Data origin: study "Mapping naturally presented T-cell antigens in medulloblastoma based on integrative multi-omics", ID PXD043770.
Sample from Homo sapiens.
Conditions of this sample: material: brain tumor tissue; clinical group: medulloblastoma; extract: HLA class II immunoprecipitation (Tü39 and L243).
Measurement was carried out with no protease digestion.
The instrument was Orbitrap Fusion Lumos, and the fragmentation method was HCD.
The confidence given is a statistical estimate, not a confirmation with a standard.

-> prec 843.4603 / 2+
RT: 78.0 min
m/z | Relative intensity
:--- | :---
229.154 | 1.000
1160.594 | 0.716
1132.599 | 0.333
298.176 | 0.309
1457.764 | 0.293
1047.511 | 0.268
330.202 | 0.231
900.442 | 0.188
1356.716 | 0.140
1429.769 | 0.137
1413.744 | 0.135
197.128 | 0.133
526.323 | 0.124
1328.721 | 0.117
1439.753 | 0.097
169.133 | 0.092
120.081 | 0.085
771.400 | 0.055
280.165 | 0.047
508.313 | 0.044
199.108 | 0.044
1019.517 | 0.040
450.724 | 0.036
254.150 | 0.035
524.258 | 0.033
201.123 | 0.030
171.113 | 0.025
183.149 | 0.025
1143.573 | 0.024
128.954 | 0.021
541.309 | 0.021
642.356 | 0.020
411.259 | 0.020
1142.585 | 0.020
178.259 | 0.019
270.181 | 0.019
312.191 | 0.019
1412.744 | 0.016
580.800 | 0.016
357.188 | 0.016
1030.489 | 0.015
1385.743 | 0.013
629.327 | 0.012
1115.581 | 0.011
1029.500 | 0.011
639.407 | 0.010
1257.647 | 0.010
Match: RAELATEEFLPVTPI
How sure: confident
Chemical formula: C77H124N18O24; Precursor mass error: +1.5 ppm; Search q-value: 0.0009; From protein: 26S proteasome non-ATPase regulatory subunit 2 (PSMD2, Q13200); Location: 879-893; Organism: Homo sapiens; Neutral mass: 1684.906 Da
Identified fragments: y2+ 229.154 | b10+ 1160.594 | a10+ 1132.599 | int PVT 298.176 | b13+ 1457.764 | b9+ 1047.511 | y3+ 330.202 | b8+ 900.442 | b12+ 1356.716 | a13+ 1429.769 | int PV 197.128 | y5+ 526.323 | a12+ 1328.721 | b13-H2O+ 1439.753 | int PV-CO 169.133 | F immonium 120.081 | b7+ 771.400 | int PVT-H2O 280.165 | y5-H2O+ 508.313 | int TP 199.108 | a9+ 1019.517 | b8++ 450.724 | b9++ 524.258 | int VT 201.123 | int TP-CO 171.113 | b10-NH3+ 1143.573 | b5+ 541.309 | b6+ 642.356 | y4-H2O+ 411.259 | b10-H2O+ 1142.585 | y3-H2O+ 312.191 | b10++ 580.800 | b3+ 357.188 | b9-NH3+ 1030.489 | b11++ 629.327 | b9-H2O+ 1029.500 | y6+ 639.407 | b11+ 1257.647